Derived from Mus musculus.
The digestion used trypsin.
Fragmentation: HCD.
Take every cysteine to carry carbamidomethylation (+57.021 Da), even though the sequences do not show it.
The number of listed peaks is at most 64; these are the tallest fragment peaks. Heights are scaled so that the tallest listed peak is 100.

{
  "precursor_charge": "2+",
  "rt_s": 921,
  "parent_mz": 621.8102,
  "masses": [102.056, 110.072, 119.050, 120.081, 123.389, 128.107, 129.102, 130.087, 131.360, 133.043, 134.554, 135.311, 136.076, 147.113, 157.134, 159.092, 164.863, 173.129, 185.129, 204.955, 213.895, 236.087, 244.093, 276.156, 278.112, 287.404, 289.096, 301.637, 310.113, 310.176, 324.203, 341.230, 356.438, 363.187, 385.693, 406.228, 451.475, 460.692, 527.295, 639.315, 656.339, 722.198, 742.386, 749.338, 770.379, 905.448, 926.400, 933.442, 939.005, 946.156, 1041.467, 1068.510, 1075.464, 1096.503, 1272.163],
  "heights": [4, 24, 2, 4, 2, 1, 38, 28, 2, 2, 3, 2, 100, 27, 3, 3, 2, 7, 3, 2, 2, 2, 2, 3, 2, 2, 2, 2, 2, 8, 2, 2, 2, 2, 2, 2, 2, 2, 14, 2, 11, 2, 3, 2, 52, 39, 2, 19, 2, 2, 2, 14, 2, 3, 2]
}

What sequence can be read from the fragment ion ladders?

The 2+ precursor ion, m/z 621.8102, has neutral mass 1241.606 Da.

From the N-terminus, the b series, with one proton (1.007) as its origin:
b2 185.129: +184.122 = a gap that may be A + L/I (this step gives no order)
b3 341.230: +156.101 = R
b(n) 527.295: +186.065 = a gap that may be W, or A + D, or E + G (this step gives no order)
b(n) 656.339: +129.044 = E
b(n) 770.379: +114.040 = N
b(n) 933.442: +163.063 = Y
b(n) 1096.503: +163.061 = Y
The gap from the last b ion to the whole peptide (MH+, less water) is 128.10, which corresponds to K

That gives [184.122]R[186.065]ENYYK; these steps do not settle the rest.

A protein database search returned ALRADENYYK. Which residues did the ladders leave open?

184.122 Da is AL, whose residues add up to 184.121.
186.065 Da is AD, whose residues add up to 186.064.
Calculated mass 1241.604 Da; observed 1241.606 Da.

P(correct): 99%
Annotation: y1 147.113, y2 310.176, b2 185.129, b3 341.230, b5 527.295, b6 656.339, b7 770.379, b7++ 385.693, b8 933.442, b9 1096.503, y1-H2O 129.102, y1-NH3 130.087, y8-NH3 1041.467, b3-NH3 324.203, b6-NH3 639.315, a2 157.134, a7 742.386, a8 905.448, a9 1068.510, internal EN 244.093, internal NY 278.112, E immonium 102.056, Y immonium 136.076